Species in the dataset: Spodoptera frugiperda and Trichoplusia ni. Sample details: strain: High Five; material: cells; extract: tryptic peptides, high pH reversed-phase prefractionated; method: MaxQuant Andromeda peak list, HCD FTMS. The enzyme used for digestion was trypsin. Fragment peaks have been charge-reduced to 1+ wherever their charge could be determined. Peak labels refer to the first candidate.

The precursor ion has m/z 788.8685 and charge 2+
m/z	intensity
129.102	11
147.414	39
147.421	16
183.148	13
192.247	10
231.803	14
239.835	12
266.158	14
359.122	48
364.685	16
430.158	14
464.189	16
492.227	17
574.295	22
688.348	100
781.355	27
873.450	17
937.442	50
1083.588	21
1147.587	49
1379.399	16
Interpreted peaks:
- 781.36: y9
- 937.44: y11 +GV
- 1147.59: y13 +PL
- 574.30: y13++
- 359.12: b3 +QDD
- 430.16: b4 +A
- 129.10: y1-H2O
- 873.45: y11-CH4SO
- 1083.59: y13-CH4SO
ID: QDDAPLGVM(+15.99)GAGSAGSK - 90%
Formula: C63H105N19O26S
Monoisotopic mass: 1575.7199 Da
Mass error: +1.6 ppm
Bond coverage: 4 of 16
Protein: Ataxin-2-like protein (LOC113495904, A0A7E5VQT9)
Stretches of unproven order: Q1-D3, P5-L6, G7-V8, M9-K17